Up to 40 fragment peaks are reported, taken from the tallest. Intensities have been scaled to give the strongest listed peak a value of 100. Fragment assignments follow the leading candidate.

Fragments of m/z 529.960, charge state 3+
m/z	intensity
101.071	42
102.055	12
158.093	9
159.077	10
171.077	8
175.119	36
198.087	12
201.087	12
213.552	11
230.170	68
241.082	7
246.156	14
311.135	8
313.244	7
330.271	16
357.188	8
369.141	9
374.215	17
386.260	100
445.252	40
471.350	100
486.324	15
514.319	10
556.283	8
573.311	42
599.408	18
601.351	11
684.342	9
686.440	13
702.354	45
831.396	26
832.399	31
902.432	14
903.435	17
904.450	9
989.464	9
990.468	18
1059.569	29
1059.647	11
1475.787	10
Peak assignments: y_1 +R = 175.119 | y_2 +A = 246.156 | y_3 +Q = 374.215 | y_4 +A = 445.252 | y_5 +Q = 573.311 | y_6 +E = 702.354 | y_7 +E = 831.396 | y_8 +A = 902.432 | y_9 +S = 989.464 | b_2 +LK[TMT6plex] = 471.350 | b_3 +Q = 599.408 | b_4 +S = 686.440 | y_1-NH3 = 158.093 | y_3-NH3 = 357.188 | y_5-NH3 = 556.283 | y_6-H2O = 684.342 | int(SA) = 159.077 | int(AE) = 201.087 | int(K[TMT6plex]Q) = 486.324 | imm Q = 101.071 | imm E = 102.055 | intact tag = 230.170
Best match: LK[TMT6plex]QSAEEQAQAR
Estimated probability: 99%
Elemental formula: C63[13C]4H115N20[15N]O23; Calculated monoisotopic mass: 1586.8579 Da; Intensity explained: 64%; Bonds covered: 10 of 11; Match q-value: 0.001; Protein match: Plectin (PLEC, Q15149); Residues: 2254-2265; Protein's organism: Homo sapiens; Precursor neutral mass: 1586.858 Da

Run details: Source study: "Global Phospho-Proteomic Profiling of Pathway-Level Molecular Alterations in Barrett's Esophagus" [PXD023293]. The sample analysed here came from Homo sapiens. Sample conditions: material: esophageal biopsy; multiplexed: Barrett's esophagus, paired adjacent normal and non-Barrett's control biopsies. Cleaved with trypsin. Note that the instrument was Q Exactive HF-X. These are deconvoluted peaks, so an ion of higher charge, the precursor included, can appear at its 1+ m/z.